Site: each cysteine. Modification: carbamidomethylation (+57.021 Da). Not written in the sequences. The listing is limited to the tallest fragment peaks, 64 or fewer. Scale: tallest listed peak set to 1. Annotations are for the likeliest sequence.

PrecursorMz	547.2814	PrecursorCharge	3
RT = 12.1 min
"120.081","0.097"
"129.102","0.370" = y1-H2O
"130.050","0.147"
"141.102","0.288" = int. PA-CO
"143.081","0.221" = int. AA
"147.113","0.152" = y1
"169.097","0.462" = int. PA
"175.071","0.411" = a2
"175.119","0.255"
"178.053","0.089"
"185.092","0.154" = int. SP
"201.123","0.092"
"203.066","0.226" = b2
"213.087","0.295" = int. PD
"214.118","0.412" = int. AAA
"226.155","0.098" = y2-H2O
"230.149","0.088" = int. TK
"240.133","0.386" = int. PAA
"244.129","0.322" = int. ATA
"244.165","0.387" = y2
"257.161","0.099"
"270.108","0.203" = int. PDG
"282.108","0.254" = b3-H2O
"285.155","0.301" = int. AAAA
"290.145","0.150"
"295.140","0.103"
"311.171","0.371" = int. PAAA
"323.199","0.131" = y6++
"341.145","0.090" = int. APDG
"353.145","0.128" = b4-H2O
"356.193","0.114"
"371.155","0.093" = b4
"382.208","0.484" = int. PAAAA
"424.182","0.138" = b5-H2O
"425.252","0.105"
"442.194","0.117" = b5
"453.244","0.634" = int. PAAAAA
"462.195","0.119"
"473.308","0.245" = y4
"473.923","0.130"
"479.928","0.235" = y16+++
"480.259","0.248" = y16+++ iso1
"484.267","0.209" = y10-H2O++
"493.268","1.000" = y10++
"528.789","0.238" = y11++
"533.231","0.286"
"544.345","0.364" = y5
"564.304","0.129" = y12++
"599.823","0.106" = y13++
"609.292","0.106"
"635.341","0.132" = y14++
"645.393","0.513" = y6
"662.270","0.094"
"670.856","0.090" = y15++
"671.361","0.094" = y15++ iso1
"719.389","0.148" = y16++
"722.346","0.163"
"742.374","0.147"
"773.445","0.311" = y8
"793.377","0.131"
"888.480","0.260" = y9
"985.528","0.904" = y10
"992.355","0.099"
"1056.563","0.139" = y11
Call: DSPAAAAAPDGATATKPK
Confidence in the match: 0.99
Elemental formula: C69H114N20O26
Bonds covered: 14 of 17
Precursor neutral mass: 1638.822 Da
Stretches of unproven order: D1-S2, G11-A12, T15-K16

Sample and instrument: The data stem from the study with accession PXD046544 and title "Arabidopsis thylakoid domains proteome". The sample was prepared from Arabidopsis thaliana. Sample details: strain: Col-0; genotype: wild type; material: thylakoid grana fraction. Enzymatic digestion was performed using trypsin. Note that the data were acquired on Q Exactive with HCD fragmentation.